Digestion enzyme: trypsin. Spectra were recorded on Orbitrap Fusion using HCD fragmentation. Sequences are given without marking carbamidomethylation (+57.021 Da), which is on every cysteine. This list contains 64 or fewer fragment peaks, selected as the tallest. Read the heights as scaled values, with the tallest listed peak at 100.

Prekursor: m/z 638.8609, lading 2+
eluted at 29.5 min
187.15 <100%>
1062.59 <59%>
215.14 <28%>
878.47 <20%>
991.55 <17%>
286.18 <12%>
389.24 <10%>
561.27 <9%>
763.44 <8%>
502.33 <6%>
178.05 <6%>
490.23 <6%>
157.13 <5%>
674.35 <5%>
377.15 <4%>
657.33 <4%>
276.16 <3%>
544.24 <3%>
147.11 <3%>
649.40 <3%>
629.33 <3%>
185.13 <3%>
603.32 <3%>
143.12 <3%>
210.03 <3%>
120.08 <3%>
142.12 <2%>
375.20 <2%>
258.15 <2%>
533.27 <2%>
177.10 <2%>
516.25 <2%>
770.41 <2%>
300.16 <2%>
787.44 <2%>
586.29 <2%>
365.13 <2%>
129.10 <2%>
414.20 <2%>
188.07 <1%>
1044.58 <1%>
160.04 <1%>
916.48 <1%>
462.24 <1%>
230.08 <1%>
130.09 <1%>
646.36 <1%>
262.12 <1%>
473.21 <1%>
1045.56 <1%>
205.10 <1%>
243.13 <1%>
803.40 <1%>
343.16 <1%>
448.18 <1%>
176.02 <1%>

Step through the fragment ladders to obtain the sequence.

Precursor m/z 638.8609, charge 2+, neutral mass 1275.707 Da.

We read the y series from the C-terminus, starting from water plus a proton (19.018):
y1 147.11: +128.09 = K
y2 276.16: +129.05 = E
y3 389.24: +113.08 = L/I
y4 502.33: +113.09 = L/I
y5 649.40: +147.07 = F
y6 763.44: +114.04 = N
y7 878.47: +115.03 = D
y8 991.55: +113.08 = L/I
y9 1062.59: +71.04 = A
What remains between the final y ion and the whole peptide (MH+)? 214.12 = a gap (could be L/I + T, in either order)

b ions read from the N-terminal end; the starting point is a proton (1.007):
b2 215.14: +214.13 = a gap (could be L/I + T, in either order)
b3 286.18: +71.04 = A

From these steps alone: <gap 214.13>ALDNFLLEK. Mass does not tell L from I, so L stands for either.

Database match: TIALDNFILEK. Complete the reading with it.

Gap 214.13 -> TI (214.132)
Whole peptide: calculated 1275.707 Da, measured 1275.707.

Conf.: almost certain
Fragment annotation: y_1 (147.11), y_2 (276.16), y_3 (389.24), y_4 (502.33), y_5 (649.40), y_6 (763.44), y_7 (878.47), y_8 (991.55), y_9 (1062.59), b_2 (215.14), b_3 (286.18), y_1-H2O (129.10), y_1-NH3 (130.09), y_2-H2O (258.15), y_9-H2O (1044.58), y_9-NH3 (1045.56), a_2 (187.15), int. IA-CO (157.13), int. IA (185.13), int. DN (230.08), int. LE (243.13), int. NF (262.12), int. ALD (300.16), int. LDN (343.16), int. NFI (375.20), int. DNF (377.15), int. ALDN (414.20), int. LDNF (490.23), immonium F (120.08)